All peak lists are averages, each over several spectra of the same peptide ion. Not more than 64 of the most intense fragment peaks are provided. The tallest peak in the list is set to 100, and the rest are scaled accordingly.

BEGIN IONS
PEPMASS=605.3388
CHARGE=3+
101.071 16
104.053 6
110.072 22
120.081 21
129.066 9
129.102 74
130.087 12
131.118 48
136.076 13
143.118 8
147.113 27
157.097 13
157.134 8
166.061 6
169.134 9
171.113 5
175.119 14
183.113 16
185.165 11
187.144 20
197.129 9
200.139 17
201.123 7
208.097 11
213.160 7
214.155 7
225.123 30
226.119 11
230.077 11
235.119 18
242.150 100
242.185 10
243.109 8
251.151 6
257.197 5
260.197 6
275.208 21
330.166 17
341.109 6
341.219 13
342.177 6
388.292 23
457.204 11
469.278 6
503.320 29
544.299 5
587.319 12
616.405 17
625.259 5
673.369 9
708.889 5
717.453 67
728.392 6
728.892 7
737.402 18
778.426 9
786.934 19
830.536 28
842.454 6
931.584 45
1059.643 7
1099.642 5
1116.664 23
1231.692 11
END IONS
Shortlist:
1. IQVGANDGQTITIDLKK, 99%
Formula: C78H136N22O27 | Intensity explained: 68% | Stretches of unproven order: I1-Q2
Peaks accounted for: y1 (147.113), y2 (275.208), y3 (388.292), y4 (503.320), y5 (616.405), y6 (717.453), y7 (830.536), y8 (931.584), y9 (1059.643), y10 (1116.664), y11 (1231.692), y12^2+ (673.369), y13^2+ (708.889), y14^2+ (737.402), y15^2+ (786.934), b2 (242.150), b3 (341.219), b5 (469.278), y1-18 (129.102), y1-17 (130.087), y2-18 (257.197), y10-17 (1099.642), y14-18^2+ (728.392), y14-17^2+ (728.892), y15-17^2+ (778.426), y16-17^2+ (842.454), b2-17 (225.123), a2 (214.155), internal GA (129.066), internal VG (157.097), internal ND (230.077), internal LK (242.185), internal GAN (243.109), internal TID (330.166), internal VGAN (342.177), imm(Q) (101.071)

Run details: The sample analysed here came from Escherichia coli. Fragmented by HCD.